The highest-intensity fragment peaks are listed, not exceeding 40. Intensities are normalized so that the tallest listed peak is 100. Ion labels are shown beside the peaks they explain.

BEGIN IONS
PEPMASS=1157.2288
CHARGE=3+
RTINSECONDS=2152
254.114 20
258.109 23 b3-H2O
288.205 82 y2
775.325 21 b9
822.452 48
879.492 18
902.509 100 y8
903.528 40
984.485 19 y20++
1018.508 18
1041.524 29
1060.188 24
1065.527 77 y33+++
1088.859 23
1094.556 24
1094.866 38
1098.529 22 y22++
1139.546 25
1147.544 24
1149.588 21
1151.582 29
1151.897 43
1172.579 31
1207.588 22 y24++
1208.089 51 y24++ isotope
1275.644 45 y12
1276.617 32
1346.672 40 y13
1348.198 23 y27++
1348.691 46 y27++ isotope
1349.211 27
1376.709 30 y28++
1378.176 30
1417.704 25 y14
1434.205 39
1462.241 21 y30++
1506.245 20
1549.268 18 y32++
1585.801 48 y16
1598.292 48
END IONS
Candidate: STSPSSGNGPLAAFDLHASSPAAAGSNDPFAAIDLR, probability 90%
Modifications: none
Elemental formula: C149H229N43O53
Calculated mass: 3468.6546 Da
Backbone bonds with an ion: 14 of 35
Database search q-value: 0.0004
Source protein: Zinc finger/thioredoxin putative domain-containing protein (MXAN_5813, Q1D073)
Location: 399-434
Measured neutral mass: 3468.665 Da
Residues the ladder does not order: S1-S3, G7-N8, P10-A12, A13-F14, D15-L16, H17-S20, P21-A22, G25-D28, P29-D34, L35-R36

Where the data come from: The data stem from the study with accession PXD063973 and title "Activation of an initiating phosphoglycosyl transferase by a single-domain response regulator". Organism: Myxococcus xanthus DK 1622. Cells grown exponentially in 1% CTT broth; whole-cell SLS lysis, trypsin digest and DIA, or biotin labelling, streptavidin pull-down and on-bead digest with DDA; nanoLC C18, Orbitrap Exploris 480, HCD. The sample: strain: DK1622 background; material: cells. The proteins had been digested by trypsin. MS instrument: Orbitrap Exploris 480 | fragmentation: HCD.